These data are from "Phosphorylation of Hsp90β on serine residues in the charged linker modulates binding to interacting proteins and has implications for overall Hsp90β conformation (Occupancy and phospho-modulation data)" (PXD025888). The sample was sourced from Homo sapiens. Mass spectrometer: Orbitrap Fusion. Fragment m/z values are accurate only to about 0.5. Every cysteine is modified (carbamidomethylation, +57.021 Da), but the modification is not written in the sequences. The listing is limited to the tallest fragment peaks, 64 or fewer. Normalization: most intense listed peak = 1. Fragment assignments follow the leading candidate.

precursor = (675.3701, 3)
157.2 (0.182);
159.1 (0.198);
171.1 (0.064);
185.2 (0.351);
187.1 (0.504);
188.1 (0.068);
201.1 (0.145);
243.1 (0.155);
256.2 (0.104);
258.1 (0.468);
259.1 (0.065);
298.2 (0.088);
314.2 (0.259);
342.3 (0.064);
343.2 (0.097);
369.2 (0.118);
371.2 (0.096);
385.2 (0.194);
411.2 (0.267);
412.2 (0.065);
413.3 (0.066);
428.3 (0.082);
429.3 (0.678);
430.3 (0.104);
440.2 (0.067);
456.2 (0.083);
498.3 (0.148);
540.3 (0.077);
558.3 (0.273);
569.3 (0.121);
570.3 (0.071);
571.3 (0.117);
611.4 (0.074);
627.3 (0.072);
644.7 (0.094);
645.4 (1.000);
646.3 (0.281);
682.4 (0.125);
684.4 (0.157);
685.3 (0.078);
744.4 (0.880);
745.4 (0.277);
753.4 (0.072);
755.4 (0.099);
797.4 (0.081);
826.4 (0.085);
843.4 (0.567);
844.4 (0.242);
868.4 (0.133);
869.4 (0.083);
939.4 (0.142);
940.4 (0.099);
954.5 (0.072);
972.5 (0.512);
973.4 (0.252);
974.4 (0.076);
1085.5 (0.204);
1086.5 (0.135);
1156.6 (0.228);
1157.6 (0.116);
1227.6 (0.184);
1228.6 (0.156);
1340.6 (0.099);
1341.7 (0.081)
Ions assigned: 185.2 (y(1)) | 429.3 (y(3)) | 558.3 (y(4)) | 645.4 (y(5)) | 744.4 (y(6)) | 843.4 (y(7)) | 972.5 (y(8)) | 1085.5 (y(9)) | 1156.6 (y(10)) | 1227.6 (y(11)) | 1340.6 (y(12)) | 187.1 (b(2)) | 258.1 (b(3)) | 371.2 (b(4)) | 571.3 (b(6)) | 684.4 (b(7)) | 797.4 (b(8)) | 868.4 (b(9)) | 939.4 (b(10)) | 314.2 (y(2)-H2O) | 411.2 (y(3)-H2O) | 540.3 (y(4)-H2O) | 627.3 (y(5)-H2O) | 826.4 (y(7)-NH3) | 954.5 (y(8)-H2O) | 159.1 (a(2)) | 430.3 (y(3) isotope) | 646.3 (y(5) isotope) | 685.3 (b(7) isotope) | 745.4 (y(6) isotope) | 844.4 (y(7) isotope) | 869.4 (b(9) isotope) | 940.4 (b(10) isotope) | 973.4 (y(8) isotope) | 1086.5 (y(9) isotope) | 1157.6 (y(10) isotope) | 1228.6 (y(11) isotope) | 1341.7 (y(12) isotope)
Candidate: GEAIEAILAALEVVSEPFR[+10.0083], probability 99%
Modifications: a heavy SILAC label on R19 | Molecular formula: C85[13C]6H148N18[15N]4O29 | Matched intensity: 79% | Bond coverage: 15 of 18 | Source protein: 26S proteasome non-ATPase regulatory subunit 2 (PSMD2, Q13200) | Location: 570-588 | Organism: Homo sapiens | Residues whose order the peaks leave open: G1-E2, E5-A6, P17-F18